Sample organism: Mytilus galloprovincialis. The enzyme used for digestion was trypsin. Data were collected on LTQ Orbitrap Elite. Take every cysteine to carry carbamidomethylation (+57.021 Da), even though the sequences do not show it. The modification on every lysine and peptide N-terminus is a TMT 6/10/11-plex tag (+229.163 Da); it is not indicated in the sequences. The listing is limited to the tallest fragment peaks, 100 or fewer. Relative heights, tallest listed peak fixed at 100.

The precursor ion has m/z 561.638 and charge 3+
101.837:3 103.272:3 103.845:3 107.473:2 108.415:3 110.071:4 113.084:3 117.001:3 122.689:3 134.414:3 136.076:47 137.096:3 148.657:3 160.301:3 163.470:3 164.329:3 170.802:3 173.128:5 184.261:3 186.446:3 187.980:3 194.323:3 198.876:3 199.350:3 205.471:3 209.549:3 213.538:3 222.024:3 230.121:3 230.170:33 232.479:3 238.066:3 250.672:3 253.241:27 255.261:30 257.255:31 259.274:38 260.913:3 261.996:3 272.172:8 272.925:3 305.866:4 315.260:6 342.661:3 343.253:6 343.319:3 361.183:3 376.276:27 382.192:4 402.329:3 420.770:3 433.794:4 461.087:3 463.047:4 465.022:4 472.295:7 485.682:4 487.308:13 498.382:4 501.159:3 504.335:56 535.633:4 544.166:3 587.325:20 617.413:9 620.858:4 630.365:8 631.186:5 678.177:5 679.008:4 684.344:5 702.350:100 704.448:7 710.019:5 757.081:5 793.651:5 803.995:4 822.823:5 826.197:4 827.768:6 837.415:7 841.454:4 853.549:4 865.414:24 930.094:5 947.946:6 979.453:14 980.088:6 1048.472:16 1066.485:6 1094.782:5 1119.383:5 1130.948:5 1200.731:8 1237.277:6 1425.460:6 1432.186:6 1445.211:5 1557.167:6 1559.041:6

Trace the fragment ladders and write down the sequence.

The uncharged mass of the precursor at m/z 561.638 (3+) is 1681.892 Da.

In the y series, reading runs from the C-terminus and begins at water plus a proton (19.018):
y1 376.276: +357.258 = K(+229.16)
y2 504.335: +128.059 = Q
y3 617.413: +113.078 = L/I
y4 704.448: +87.035 = S
Subtract the last y ion from the whole peptide (MH+): 978.45 = a gap, not read here

b-ion series, N-terminus onward, starting at 1.007 (a proton):
b1 343.253: +342.246 = L/I with the terminal +229.16
b2 472.295: +129.042 = E
b3 587.325: +115.030 = D
b4 702.350: +115.025 = D
b5 865.414: +163.064 = Y
b6 979.453: +114.039 = N
b7 1066.485: +87.032 = S
What is left from the last b ion to MH+ less water: 598.40 = a gap, not read here

Match: IEDDYNSLQK, calculated mass 1681.893 Da. The mass differences alone cannot distinguish L from I.

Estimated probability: 0.99
Assignments: 702.350 -> b4 | 504.335 -> y2 | 136.076 -> Y immonium | 230.170 -> whole tag | 376.276 -> y1 | 865.414 -> b5 | 587.325 -> b3 | 1048.472 -> b7-H2O | 979.453 -> b6 | 487.308 -> y2-NH3 | 617.413 -> y3 | 837.415 -> a5 | 704.448 -> y4 | 472.295 -> b2 | 315.260 -> a1 | 1066.485 -> b7 | 343.253 -> b1 | 684.344 -> b4-H2O